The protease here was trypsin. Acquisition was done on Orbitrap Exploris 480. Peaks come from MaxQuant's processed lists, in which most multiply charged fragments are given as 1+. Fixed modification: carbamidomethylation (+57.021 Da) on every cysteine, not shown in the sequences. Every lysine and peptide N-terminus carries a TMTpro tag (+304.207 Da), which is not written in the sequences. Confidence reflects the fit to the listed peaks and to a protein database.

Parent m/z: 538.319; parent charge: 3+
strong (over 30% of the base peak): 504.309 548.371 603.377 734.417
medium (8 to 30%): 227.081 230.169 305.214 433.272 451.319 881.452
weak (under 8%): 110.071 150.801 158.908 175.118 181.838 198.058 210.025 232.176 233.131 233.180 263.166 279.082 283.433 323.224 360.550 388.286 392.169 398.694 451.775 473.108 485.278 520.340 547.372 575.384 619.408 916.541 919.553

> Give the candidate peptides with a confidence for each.
QAVMM(+15.99)LAPK, firm

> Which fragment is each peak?
451.319,y1+
548.371,y2+
619.408,y3+
433.272,b1+
504.309,b2+
603.377,b3+
734.417,b4+
881.452,b5+
575.384,a3+
279.082,int(MM(+15.99))
392.169,int(MM(+15.99)L)
305.214,intact tag

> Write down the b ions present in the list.
b1, b2, b3, b4 and b5.